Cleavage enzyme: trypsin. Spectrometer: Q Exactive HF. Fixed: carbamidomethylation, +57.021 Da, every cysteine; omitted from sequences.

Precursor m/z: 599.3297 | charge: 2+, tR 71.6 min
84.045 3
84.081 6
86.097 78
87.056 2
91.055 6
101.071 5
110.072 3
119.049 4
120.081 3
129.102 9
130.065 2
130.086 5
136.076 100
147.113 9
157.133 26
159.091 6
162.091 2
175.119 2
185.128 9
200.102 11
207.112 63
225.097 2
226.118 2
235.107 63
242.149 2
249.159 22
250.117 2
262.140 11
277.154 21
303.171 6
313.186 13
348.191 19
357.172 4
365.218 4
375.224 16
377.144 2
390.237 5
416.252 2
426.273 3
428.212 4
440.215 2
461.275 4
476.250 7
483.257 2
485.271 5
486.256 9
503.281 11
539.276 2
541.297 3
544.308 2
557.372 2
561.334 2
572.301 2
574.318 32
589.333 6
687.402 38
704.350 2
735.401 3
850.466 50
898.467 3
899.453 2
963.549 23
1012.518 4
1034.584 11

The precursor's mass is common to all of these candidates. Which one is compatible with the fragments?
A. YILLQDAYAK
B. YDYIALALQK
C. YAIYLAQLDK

C, that is, YAIYLAQLDK.

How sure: 99%
Peak assignments:
y1	147.113
y2	262.140
y3	375.224
y4	503.281
y5	574.318
y6	687.402
y7	850.466
y8	963.549
y9	1034.584
b2	235.107
b3	348.191
y1-H2O	129.102
y1-NH3	130.086
y4-H2O	485.271
y4-NH3	486.256
a2	207.112
int. AI-CO	157.133
int. AI	185.128
int. AQ	200.102
int. QL	242.149
int. IY-CO	249.159
int. IY	277.154
int. LAQ	313.186
int. IYL	390.237
int. LAQL	426.273
int. AQLD	428.212
int. AIYL	461.275
int. YLAQ	476.250
immonium Q-NH3	84.045
immonium K-NH3	84.081
immonium L/I	86.097
immonium Q	101.071
immonium Y	136.076